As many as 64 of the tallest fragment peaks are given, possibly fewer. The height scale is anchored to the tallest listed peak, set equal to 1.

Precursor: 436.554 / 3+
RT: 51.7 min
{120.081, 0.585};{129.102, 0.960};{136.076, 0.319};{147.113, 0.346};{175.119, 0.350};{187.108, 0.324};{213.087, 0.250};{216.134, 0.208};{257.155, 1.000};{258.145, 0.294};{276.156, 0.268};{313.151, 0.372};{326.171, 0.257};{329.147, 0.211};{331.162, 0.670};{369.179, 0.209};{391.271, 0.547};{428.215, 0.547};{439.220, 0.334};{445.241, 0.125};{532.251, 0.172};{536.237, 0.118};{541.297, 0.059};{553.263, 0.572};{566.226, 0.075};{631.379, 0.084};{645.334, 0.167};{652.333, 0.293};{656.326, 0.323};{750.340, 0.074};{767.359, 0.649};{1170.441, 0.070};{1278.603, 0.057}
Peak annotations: y1-18 at 129.102 | imm. Y at 136.076 | y1 at 147.113 | internal-DP at 213.087 | b2 at 216.134 | y2-18 at 258.145 | y2 at 276.156 | b3-18 at 313.151 | internal-DPI at 326.171 | internal-DVN at 329.147 | b3 at 331.162 | b4 at 428.215 | y3 at 439.220 | y4-17 at 536.237 | b5 at 541.297 | y4 at 553.263 | y5 at 652.333 | b6 at 656.326 | y6 at 767.359
Proposed peptides:
  SKDPIDVNYEK (0.99)
PTMs: none
Formula: C57H90N14O21
Matched intensity: 65%
Bonds covered: 9 of 10
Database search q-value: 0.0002
Source protein: Poly [ADP-ribose] polymerase 1 (PARP1, P09874)
Position in protein: 786-796
Taxon: Homo sapiens
Order taken from the database: S1-K2

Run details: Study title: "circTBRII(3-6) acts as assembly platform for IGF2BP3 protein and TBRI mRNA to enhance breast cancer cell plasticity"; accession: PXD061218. The sample derives from Homo sapiens. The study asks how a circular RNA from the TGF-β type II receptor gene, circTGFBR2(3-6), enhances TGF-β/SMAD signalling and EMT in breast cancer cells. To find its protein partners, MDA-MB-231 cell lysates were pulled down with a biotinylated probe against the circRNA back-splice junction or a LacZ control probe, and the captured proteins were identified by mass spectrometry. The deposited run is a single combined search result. Experimental condition: strain: MDA-MB-231; material: cell lysate; extract: RNA pull-down with biotinylated antisense probe, on-bead tryptic digest. Proteolysis was carried out with trypsin. Note that the data were acquired on Orbitrap Exploris 480 with HCD fragmentation.